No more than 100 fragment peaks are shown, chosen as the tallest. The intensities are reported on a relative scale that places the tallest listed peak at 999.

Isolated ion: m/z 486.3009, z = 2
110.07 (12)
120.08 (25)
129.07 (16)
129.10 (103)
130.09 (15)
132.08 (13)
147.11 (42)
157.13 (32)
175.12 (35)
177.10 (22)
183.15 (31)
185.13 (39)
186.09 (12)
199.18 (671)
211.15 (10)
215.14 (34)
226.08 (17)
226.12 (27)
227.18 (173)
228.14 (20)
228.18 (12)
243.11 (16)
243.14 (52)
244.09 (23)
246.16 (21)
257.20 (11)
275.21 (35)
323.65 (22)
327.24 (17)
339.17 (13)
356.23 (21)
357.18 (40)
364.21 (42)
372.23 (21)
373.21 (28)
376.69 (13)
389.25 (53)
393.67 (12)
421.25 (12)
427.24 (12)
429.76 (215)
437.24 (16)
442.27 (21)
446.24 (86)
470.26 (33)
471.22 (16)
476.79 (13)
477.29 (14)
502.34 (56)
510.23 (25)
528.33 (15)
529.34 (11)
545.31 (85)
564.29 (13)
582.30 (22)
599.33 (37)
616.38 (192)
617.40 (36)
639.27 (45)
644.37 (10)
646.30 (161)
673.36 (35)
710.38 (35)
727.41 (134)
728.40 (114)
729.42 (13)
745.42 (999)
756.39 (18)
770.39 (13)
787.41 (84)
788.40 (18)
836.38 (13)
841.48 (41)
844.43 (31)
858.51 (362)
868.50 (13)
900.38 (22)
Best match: IIENLNKK
Probability correct: 0.99
Molecular formula: C43H78N12O13
Intensity explained: 71%
Cleavages seen: 7 of 7
Neutral mass: 970.587 Da
Residues the ladder does not order: none
Peak labels: y1 (147.11); y2 (275.21); y3 (389.25); y4 (502.34); y5 (616.38); y6 (745.42); y6++ (373.21); y7 (858.51); y7++ (429.76); b2 (227.18); b4 (470.26); y1-H2O (129.10); y1-NH3 (130.09); y2-H2O (257.20); y3-NH3 (372.23); y6-H2O (727.41); y6-NH3 (728.40); y6-H2O++ (364.21); y7-NH3 (841.48); y7-NH3++ (421.25); a2 (199.18); precursor-H2O++ (477.29); internal-EN-H2O (226.08); internal-NL (228.14); internal-EN (244.09); internal-IEN-H2O (339.17); internal-IEN (357.18); internal-ENLN (471.22)
Probably mixed in: AGGFESM[Oxidation]EK, 2+, precursor 486.21. Ions: b2 (129.07); b3 (186.09); y4 (510.23); y5 (639.27); y8 (900.38)

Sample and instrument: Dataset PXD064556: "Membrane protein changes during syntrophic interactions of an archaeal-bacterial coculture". The study covers Nitratidesulfovibrio vulgaris str. Hildenborough and Methanococcus maripaludis S2. Experimental condition: material: whole cells; medium: CCMA medium, anaerobic, 37 °C; time: stationary phase. For digestion, trypsin was used. The fragmentation method was HCD, and the measurements were made on Orbitrap Exploris 480.